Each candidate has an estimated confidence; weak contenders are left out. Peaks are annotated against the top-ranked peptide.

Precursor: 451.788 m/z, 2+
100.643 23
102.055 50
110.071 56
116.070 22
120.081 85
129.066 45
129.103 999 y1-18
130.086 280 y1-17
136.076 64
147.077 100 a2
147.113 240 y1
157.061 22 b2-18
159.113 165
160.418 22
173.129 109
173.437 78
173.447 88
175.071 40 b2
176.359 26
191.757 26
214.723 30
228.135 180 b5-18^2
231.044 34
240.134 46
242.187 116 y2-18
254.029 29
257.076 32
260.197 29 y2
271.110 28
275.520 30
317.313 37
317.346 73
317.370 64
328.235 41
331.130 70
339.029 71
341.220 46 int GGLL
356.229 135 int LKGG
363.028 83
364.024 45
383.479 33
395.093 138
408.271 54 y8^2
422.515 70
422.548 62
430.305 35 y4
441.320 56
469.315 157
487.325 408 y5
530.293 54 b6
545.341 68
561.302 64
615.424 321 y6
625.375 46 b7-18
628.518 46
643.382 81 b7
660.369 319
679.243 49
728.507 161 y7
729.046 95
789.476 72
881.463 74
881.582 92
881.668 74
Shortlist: {"SSLKGGLLK": 0.99}
PTMs: none
Chemical formula: C40H75N11O12
Bonds covered: 8 of 8
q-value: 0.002
Taxon: Homo sapiens
Neutral mass: 901.561 Da

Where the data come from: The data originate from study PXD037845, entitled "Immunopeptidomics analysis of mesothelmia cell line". Sample origin: Homo sapiens. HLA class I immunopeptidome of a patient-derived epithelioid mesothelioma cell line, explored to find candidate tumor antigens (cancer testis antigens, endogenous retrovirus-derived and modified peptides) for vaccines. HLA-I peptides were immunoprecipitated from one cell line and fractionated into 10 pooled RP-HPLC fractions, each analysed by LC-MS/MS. No protease digestion was performed before the peptides were measured. Mass spectrometer used: Orbitrap Fusion.